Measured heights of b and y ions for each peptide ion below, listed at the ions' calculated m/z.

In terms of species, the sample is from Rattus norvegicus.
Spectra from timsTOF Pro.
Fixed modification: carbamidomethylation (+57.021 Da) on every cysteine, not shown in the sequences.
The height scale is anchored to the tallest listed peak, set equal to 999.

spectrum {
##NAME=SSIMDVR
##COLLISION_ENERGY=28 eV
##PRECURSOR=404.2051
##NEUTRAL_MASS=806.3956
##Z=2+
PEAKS
  274.19=431 (y2)
  288.16=400 (b3)
  389.21=527 (y3)
  520.25=999 (y4)
  633.34=440 (y5)
  720.37=256 (y6)
}

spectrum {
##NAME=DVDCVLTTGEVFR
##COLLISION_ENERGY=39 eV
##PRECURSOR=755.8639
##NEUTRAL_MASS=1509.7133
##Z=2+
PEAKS
  322.19=999 (y2)
  421.26=548 (y3)
  490.16=457 (b4)
  550.30=373 (y4)
  589.23=433 (b5)
  607.32=451 (y5)
  702.31=271 (b6)
  708.37=241 (y6)
  803.36=217 (b7)
  809.42=759 (y7)
  904.41=379 (b8)
  922.50=295 (y8)
  1021.57=415 (y9)
  1181.60=397 (y10)
  1296.63=265 (y11)
}

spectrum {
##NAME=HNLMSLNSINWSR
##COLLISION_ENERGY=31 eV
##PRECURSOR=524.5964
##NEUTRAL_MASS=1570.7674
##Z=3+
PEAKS
  365.19=811 (b3)
  448.23=682 (y3)
  449.22=999 (b8++)
  496.23=198 (b4)
  562.27=959 (y4)
  583.27=287 (b5)
  604.30=574 (y10++)
  675.36=465 (y5)
  696.35=613 (b6)
  762.39=959 (y6)
  810.39=218 (b7)
  876.43=504 (y7)
  897.42=742 (b8)
}

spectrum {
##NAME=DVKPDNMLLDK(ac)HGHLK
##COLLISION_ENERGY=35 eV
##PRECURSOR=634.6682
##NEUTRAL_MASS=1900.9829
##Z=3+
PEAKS
  260.20=179 (y2)
  343.20=227 (b3)
  381.22=289 (y6++)
  438.74=231 (y7++)
  454.28=224 (y4)
  457.23=214 (b8++)
  495.28=34 (y8++)
  551.82=341 (y9++)
  555.28=72 (b5)
  571.28=141 (b10++)
  591.34=365 (y5)
  617.34=286 (y10++)
  669.32=296 (b6)
  674.36=365 (y11++)
  724.86=269 (b12++)
  731.88=248 (y12++)
  761.44=310 (y6)
  780.40=999 (y13++)
  800.36=145 (b7)
  821.90=286 (b14++)
  844.45=407 (y14++)
  876.47=179 (y7)
  878.45=207 (b15++)
  913.44=220 (b8)
  989.55=324 (y8)
  1102.64=227 (y9)
  1141.56=179 (b10)
  1462.75=134 (y12)
  1505.74=62 (b13)
}

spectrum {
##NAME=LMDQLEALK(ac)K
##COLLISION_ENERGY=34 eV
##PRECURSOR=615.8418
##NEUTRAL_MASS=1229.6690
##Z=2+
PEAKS
  317.22=393 (y2)
  360.16=684 (b3)
  430.30=401 (y3)
  488.22=401 (b4)
  501.34=574 (y4)
  601.30=496 (b5)
  630.38=999 (y5)
  743.47=724 (y6)
  801.38=346 (b7)
  871.52=614 (y7)
  986.55=959 (y8)
  1084.57=150 (b9)
  1117.59=299 (y9)
}

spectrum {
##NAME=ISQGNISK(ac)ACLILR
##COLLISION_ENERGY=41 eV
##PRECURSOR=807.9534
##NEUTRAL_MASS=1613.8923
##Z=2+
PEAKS
  288.20=437 (y2)
  401.29=860 (y3)
  500.25=397 (b5)
  514.37=344 (y4)
  613.33=596 (b6)
  674.40=337 (y5)
  700.36=377 (b7)
  745.44=780 (y6)
  870.47=238 (b8)
  915.54=205 (y7)
  941.51=351 (b9)
  1002.58=999 (y8)
  1115.66=238 (y9)
  1214.62=344 (b11)
  1229.70=265 (y10)
  1286.72=291 (y11)
  1327.70=476 (b12)
  1414.78=251 (y12)
  1440.79=384 (b13)
}

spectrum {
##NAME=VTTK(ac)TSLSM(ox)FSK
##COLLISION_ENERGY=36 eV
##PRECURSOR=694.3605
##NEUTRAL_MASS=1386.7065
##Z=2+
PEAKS
  234.14=820 (y2)
  381.21=521 (y3)
  472.28=335 (b4)
  528.25=257 (y4)
  573.32=328 (b5)
  615.28=742 (y5)
  660.36=78 (b6)
  728.36=699 (y6)
  773.44=457 (b7)
  815.40=999 (y7)
  916.44=871 (y8)
  1086.55=285 (y9)
  1187.60=378 (y10)
}

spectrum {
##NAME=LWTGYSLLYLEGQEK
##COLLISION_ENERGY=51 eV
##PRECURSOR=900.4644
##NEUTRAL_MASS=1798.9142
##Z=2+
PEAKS
  300.17=704 (b2)
  401.22=609 (b3)
  461.24=714 (y4)
  590.28=295 (y5)
  621.30=704 (b5)
  703.36=999 (y6)
  866.43=533 (y7)
  979.51=466 (y8)
  1092.59=409 (y9)
  1179.63=590 (y10)
  1399.71=847 (y12)
  1500.76=523 (y13)
}

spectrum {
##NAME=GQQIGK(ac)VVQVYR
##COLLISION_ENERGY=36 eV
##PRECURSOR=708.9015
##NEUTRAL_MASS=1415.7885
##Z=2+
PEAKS
  314.15=962 (b3)
  338.18=867 (y2)
  427.23=999 (b4)
  437.25=632 (y3)
  484.25=140 (b5)
  565.31=573 (y4)
  654.36=404 (b6)
  664.38=610 (y5)
  753.43=330 (b7)
  763.45=984 (y6)
  852.49=411 (b8)
  933.55=375 (y7)
  980.55=639 (b9)
  990.57=881 (y8)
  1079.62=426 (b10)
  1103.66=808 (y9)
  1231.72=375 (y10)
}

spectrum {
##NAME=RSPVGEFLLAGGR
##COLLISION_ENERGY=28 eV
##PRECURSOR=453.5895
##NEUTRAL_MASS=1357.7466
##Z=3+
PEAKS
  360.20=559 (y4)
  440.26=834 (b4)
  473.28=999 (y5)
  497.28=165 (b5)
  586.37=422 (y6)
  626.33=825 (b6)
  773.39=504 (b7)
  886.48=623 (b8)
}

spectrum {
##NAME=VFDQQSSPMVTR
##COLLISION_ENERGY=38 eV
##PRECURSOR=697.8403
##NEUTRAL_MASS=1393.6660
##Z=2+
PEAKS
  362.17=547 (b3)
  490.23=642 (b4)
  603.33=630 (y5)
  618.29=999 (b5)
  690.36=452 (y6)
  705.32=559 (b6)
  777.39=523 (y7)
  792.35=642 (b7)
  905.45=523 (y8)
  1033.51=701 (y9)
  1148.54=820 (y10)
}

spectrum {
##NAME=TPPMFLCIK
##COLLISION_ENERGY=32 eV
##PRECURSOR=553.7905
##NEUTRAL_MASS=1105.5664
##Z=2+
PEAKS
  296.16=414 (b3)
  420.23=599 (y3)
  533.31=422 (y4)
  680.38=674 (y5)
  687.35=496 (b6)
  811.42=318 (y6)
  908.47=999 (y7)
  1005.53=311 (y8)
}

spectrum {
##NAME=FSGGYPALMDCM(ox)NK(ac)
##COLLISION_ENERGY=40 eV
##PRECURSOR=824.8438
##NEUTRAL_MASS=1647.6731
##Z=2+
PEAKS
  292.13=200 (b3)
  303.17=488 (y2)
  349.15=189 (b4)
  450.20=355 (y3)
  512.21=466 (b5)
  610.23=455 (y4)
  680.30=244 (b7)
  725.26=999 (y5)
  793.39=733 (b8)
  856.30=261 (y6)
  924.43=211 (b9)
  969.38=239 (y7)
  1039.46=67 (b10)
  1040.42=239 (y8)
  1137.47=389 (y9)
  1300.54=389 (y10)
  1346.52=183 (b12)
}